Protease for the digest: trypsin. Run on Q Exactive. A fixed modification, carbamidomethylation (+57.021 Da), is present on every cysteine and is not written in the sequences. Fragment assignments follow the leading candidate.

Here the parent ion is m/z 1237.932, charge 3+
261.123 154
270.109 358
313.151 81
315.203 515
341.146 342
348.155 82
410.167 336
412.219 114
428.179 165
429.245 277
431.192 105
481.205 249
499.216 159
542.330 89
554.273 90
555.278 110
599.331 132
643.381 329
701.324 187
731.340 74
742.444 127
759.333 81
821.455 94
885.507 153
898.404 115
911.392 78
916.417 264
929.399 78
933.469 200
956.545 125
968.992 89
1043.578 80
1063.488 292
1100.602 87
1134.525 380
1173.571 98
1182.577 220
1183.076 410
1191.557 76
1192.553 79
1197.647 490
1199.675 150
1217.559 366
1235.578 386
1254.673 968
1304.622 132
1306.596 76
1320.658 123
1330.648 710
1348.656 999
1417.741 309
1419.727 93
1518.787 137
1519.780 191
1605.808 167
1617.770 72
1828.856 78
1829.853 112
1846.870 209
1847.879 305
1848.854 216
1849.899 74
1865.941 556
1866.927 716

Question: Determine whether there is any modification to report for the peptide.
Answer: Yes, methylation on E29.

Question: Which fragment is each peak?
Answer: 315.203 [y3], 429.245 [y4], 542.330 [y5], 643.381 [y6], 742.444 [y7], 885.507 [y8], 956.545 [y9], 1043.578 [y10], 1100.602 [y11], 1197.647 [y12], 599.331 [y12++], 1254.673 [y13], 1417.741 [y14], 1518.787 [y15], 1605.808 [y16], 1865.941 [y18], 933.469 [y18++], 968.992 [y19++], 1182.577 [y24++], 701.324 [b6], 916.417 [b8], 1063.488 [b9], 1134.525 [b10], 1235.578 [b11], 1348.656 [b12], 1617.770 [b15], 1846.870 [b18], 1306.596 [b25++], 412.219 [y4-NH3], 1173.571 [y24-H2O++], 554.273 [b5-H2O], 898.404 [b8-H2O], 1217.559 [b11-H2O], 1330.648 [b12-H2O], 1828.856 [b18-H2O], 1829.853 [b18-NH3], 1320.658 [a12], 261.123 [int PY], 270.109 [int PGD], 313.151 [int PGSA], 341.146 [int PGDA], 348.155 [int PYS], 428.179 [int PGDAS], 499.216 [int PGDASA], 555.278 [int PGSAE(+14.02)V], 1183.076 [y24++ isotope], 1519.780 [y15 isotope], 1847.879 [b18 isotope]

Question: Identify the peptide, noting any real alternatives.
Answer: HIASYESQFATLPGDASAPYSTYGPGSAE(+14.02)VTLNPAK (highly likely, 90%)

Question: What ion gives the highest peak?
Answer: The peak at m/z 1348.656 belongs to b12, i.e. the first 12 residues (HIASYESQFATL), charge 1+.

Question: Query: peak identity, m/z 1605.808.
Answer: m/z 1605.808 is assigned as y16, that is, the last 16 residues (STYGPGSAEVTLNPAK), charge 1+.

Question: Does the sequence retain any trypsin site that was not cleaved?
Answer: No missed sites.